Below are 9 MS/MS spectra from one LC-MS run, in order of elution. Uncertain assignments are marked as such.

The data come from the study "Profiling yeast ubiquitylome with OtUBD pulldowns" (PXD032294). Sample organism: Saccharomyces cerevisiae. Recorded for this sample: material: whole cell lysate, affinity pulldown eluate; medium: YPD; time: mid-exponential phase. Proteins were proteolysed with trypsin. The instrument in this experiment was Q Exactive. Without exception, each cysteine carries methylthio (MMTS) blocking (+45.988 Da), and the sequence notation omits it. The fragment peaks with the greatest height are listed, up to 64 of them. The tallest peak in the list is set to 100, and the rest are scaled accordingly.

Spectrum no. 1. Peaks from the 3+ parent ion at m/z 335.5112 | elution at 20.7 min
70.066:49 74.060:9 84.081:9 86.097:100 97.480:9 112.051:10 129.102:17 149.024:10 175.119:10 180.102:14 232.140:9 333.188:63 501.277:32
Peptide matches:
- IM(ox)KDPATGR (secure, 98%)
Elemental formula: C41H73N13O14S
Source protein: Nuclear polyadenylated RNA-binding protein 4 (HRP1, Q99383)
Residues: 190-198
Fragment ions: 86.10 = Imm-L/I; 333.19 = y3; 70.07 = Imm-P; 501.28 = y5; 175.12 = y1; 74.06 = Imm-T; 232.14 = y2; 84.08 = Imm-K-NH3

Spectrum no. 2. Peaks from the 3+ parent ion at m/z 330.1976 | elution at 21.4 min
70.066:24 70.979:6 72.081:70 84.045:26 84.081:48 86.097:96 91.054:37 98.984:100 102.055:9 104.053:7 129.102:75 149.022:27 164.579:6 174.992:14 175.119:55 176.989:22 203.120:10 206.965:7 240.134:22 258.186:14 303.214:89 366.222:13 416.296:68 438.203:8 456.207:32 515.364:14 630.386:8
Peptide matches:
- EKTDVIKR (secure, 99%)
Elemental formula: C42H77N13O14
Source protein: Eukaryotic translation initiation factor 3 subunit B (PRT1, P06103)
Residues: 530-537
Fragment ions: 86.10 = Imm-L/I; 303.21 = y2; 72.08 = Imm-V; 416.30 = y3; 175.12 = y1; 84.08 = Imm-K-NH3; 456.21 = b4-H2O; 84.05 = Imm-E-H2O; 240.13 = b2-H2O; 515.36 = y4; 258.19 = y4^2; 366.22 = y6^2; 102.06 = a1; 630.39 = y5

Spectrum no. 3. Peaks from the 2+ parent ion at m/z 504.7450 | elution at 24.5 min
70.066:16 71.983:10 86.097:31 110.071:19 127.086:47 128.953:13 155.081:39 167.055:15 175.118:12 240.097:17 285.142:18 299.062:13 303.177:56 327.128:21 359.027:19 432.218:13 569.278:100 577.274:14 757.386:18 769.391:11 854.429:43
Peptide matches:
- (pyro)-QQSIHEQR (secure, 99%)
Elemental formula: C41H65N15O15
Source protein: Hsp90 co-chaperone Cdc37 (CDC37, P06101)
Residues: 35-42
Fragment ions: 569.28 = y4; 303.18 = y2; 86.10 = Imm-L/I; 327.13 = b3; 110.07 = Imm-H; 285.14 = y4^2; 240.10 = b2; 577.27 = b5; 432.22 = y3; 175.12 = y1; 769.39 = y6

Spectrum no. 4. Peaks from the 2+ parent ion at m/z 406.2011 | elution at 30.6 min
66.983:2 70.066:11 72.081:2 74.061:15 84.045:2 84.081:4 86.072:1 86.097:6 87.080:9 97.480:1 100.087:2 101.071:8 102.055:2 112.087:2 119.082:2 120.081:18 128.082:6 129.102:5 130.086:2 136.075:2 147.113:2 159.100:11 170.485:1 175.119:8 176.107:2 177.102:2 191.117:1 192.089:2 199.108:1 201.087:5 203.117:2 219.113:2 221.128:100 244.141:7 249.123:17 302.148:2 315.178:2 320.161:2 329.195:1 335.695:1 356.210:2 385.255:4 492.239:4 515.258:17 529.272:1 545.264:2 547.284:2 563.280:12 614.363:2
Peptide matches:
- TFTGTER (uncertain, 45%)
Fragment ions: 221.13 = a2; 120.08 = Imm-F; 249.12 = b2; 74.06 = a1; 563.28 = y5; 175.12 = y1; 545.26 = y5-H2O; 102.06 = Imm-E; 112.09 = Imm-R-NH3; 84.05 = Imm-E-H2O

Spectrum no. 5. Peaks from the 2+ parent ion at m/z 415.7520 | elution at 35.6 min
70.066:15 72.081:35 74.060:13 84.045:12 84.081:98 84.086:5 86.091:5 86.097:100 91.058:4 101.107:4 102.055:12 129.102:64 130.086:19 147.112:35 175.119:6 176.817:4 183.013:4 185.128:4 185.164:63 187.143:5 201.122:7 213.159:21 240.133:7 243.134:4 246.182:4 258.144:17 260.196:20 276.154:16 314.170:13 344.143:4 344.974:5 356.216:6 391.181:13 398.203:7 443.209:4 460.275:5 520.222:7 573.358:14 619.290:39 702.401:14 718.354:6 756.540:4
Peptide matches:
- KELAELK (secure, 99%)
Elemental formula: C37H67N9O12
Source protein: Large ribosomal subunit protein uL29A (RPL35A, P0CX84)
Residues: 26-32
Fragment ions: 86.10 = Imm-L/I; 84.08 = Imm-K-NH3; 129.10 = y1-H2O; 147.11 = y1; 260.20 = y2; 130.09 = y1-NH3; 258.14 = b2; 573.36 = y5; 702.40 = y6; 314.17 = ELA internal; 102.06 = Imm-E; 84.05 = Imm-E-H2O; 240.13 = b2-H2O; 460.28 = y4; 443.21 = ELAE internal; 101.11 = a1

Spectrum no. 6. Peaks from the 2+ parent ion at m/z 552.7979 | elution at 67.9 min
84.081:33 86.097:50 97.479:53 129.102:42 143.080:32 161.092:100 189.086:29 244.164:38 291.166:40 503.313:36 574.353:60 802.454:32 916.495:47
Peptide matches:
- TSNDLALVSGK (secure, 99%)
Elemental formula: C46H81N13O18
Source protein: Elongation factor 1 alpha-like protein (HBS1, P32769)
Residues: 414-424
Fragment ions: 161.09 = a2; 574.35 = y6; 86.10 = Imm-L/I; 916.50 = y9; 129.10 = y1-H2O; 291.17 = y3; 503.31 = y5; 84.08 = Imm-K-NH3; 802.45 = y8; 189.09 = b2

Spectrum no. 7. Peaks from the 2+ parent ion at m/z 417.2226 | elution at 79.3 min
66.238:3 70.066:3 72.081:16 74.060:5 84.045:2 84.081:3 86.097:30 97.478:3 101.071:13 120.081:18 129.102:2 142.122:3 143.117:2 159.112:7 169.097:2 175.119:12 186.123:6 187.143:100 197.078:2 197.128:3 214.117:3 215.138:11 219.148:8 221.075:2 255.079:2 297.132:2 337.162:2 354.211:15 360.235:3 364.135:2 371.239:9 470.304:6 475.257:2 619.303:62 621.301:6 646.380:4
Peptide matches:
- TICVPVR (probable, 95%)
Elemental formula: C35H64N10O9S2
Source protein: Vacuolar transporter chaperone complex subunit 4 (VTC4, P47075)
Residues: 612-618
Fragment ions: 187.14 = a2; 619.30 = y5; 86.10 = Imm-L/I; 72.08 = Imm-V; 354.21 = y3-NH3; 175.12 = y1; 215.14 = b2; 371.24 = y3; 470.30 = y4; 74.06 = a1; 70.07 = Imm-P; 197.13 = b2-H2O; 364.14 = b3

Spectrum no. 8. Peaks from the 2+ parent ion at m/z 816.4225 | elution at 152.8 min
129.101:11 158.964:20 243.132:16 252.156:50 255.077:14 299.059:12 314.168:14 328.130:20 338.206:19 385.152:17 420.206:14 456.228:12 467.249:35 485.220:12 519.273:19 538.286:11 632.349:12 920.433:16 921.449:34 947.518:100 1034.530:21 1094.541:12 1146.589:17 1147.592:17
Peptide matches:
- (pyro)-QLIEAM(ox)PFAIVGSEK (secure, 99%)
Elemental formula: C74H118N16O23S
Source protein: Cell division control protein 12 (CDC12, P32468)
Residues: 236-250
Fragment ions: 947.52 = y9; 467.25 = b4; 519.27 = y5; 338.21 = b3; 1147.59 = y11-H2O; 243.13 = IE internal; 420.21 = y4; 314.17 = IEA internal; 632.35 = y6; 1094.54 = y10; 129.10 = y1-H2O; 538.29 = b5

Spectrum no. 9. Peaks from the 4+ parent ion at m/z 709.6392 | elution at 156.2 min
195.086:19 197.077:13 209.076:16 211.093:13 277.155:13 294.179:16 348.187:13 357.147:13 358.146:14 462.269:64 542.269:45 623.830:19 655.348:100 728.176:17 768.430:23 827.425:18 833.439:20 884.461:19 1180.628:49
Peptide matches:
- GHYLAIISTIIETDKPHIELEPAFK (probable, 90%)
Elemental formula: C132H207N31O38
Source protein: Rab GDP-dissociation inhibitor (GDI1, P39958)
Residues: 358-382
Fragment ions: 655.35 = b6; 462.27 = y4; 1180.63 = y10; 542.27 = b5; 768.43 = b7; 833.44 = y7; 195.09 = b2; 827.43 = y14^2; 294.18 = y2; 358.15 = b3; 348.19 = y3-NH3; 277.16 = y2-NH3